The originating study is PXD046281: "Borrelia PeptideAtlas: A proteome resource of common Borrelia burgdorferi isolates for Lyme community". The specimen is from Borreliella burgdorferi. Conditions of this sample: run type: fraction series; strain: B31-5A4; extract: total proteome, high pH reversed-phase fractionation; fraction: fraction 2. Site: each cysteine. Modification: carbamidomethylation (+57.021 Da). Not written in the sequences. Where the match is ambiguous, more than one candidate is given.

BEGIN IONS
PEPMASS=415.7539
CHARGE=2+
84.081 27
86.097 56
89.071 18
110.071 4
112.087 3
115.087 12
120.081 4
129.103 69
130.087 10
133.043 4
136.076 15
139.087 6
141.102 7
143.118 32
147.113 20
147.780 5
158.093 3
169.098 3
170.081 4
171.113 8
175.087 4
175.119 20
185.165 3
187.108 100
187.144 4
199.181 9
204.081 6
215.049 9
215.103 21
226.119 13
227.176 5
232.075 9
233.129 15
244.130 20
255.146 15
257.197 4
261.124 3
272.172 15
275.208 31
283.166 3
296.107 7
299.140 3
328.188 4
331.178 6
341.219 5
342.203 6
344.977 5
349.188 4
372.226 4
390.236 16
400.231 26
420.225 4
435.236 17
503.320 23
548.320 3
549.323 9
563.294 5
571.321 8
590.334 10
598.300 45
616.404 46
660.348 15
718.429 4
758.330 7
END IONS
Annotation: 84.08 imm(K-NH3), 86.10 imm(L/I), 129.10 y1-H2O, 130.09 y1-NH3, 147.11 y1, 187.11 a2, 215.10 b2, 257.20 y2-H2O, 275.21 y2, 328.19 b3, 342.20 int. LID, 372.23 y3-H2O, 390.24 y3, 503.32 y4, 616.40 y5
Plausible peptides: {"N[+0.9840]VLIDKK": "confident, 99%"}
Elemental formula: C37H67N9O12
Precursor mass error: +2.8 ppm
Share of listed intensity explained: 48%
Precursor neutral mass: 829.493 Da
Order not shown by the fragments: N1-V2